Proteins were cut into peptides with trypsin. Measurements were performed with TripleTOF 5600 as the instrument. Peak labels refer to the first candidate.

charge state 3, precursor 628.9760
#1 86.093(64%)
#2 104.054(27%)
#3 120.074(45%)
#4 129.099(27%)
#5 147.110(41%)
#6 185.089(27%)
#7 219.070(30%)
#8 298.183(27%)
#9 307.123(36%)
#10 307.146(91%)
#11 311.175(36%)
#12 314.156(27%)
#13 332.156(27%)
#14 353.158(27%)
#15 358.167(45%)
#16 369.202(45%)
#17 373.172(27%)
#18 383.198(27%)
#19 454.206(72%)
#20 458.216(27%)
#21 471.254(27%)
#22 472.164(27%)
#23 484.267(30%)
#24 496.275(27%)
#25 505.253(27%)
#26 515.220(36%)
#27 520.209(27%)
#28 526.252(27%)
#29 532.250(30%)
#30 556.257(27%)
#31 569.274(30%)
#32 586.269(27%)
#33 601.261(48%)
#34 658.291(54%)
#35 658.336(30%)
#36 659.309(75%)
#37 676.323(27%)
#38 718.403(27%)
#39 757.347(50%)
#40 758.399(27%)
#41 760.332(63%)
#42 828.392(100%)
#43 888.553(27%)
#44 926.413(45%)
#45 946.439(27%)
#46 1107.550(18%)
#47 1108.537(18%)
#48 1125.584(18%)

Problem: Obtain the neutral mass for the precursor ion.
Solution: That works out to 1883.906 Da: (m/z − 1.00728) × 3.

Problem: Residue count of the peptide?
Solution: 17 amino acid residues.

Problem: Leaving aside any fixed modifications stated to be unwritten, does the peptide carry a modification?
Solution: Yes, the peptide carries carbamidomethylation on C16.

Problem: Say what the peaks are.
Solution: 147.110: y_1, 307.146: y_2, 454.206: y_3, 658.291: y_5, 828.392: y_7, 471.254: y_8²⁺, 1125.584: y_10, 532.250: b_5, 1107.550: y_10-H2O, 1108.537: y_10-NH3, 314.156: b_3-H2O, 926.413: b_9-H2O, 86.093: imm(L/I), 104.054: imm(M)

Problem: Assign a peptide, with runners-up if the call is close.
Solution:
1. MSIAELDPSIAVGFFC[+57.0215]K: very strong, 99%

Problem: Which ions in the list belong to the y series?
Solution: y1, y2, y3, y5, y7, y8 and y10.

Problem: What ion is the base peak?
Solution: The peak at m/z 828.392 is assigned to y_7, which represents the last 7 residues (AVGFFCK), charge 1+.